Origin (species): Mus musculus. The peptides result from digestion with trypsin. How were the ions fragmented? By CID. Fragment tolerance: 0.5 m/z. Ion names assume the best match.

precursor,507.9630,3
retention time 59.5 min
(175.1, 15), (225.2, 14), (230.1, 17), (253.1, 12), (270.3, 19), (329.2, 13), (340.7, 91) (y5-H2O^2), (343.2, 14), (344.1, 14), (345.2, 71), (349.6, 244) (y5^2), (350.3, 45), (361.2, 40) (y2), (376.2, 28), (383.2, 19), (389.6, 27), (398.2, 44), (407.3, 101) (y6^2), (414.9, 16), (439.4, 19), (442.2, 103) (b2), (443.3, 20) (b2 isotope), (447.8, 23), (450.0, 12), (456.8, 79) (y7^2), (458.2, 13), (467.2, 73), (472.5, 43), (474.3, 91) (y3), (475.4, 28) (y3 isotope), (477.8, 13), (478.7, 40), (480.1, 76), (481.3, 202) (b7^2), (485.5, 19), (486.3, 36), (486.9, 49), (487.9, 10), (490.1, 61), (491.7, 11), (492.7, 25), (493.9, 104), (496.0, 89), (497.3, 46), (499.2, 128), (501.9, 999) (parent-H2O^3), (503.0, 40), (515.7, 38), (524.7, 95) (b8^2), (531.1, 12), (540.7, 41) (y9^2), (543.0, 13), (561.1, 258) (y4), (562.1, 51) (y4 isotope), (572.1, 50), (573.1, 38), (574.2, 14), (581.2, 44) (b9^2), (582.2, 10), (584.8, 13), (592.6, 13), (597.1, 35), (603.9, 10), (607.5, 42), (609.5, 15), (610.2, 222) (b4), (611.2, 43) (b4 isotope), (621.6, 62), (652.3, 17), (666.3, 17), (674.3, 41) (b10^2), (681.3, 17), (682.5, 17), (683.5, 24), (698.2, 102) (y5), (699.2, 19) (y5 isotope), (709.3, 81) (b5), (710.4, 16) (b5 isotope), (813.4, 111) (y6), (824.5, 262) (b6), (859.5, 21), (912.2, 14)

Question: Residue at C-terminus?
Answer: R, arginine.

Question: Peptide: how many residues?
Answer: 11 amino acid residues.

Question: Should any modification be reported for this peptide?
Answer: Yes, report a TMT 6/10/11-plex tag on the N-terminus.

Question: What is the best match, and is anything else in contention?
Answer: [TMT6plex]-VLPAVDHSIWR (near certain)

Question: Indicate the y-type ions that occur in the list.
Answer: y2, y3, y4, y5, y6, y7 and y9.

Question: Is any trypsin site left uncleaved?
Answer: Count: 0.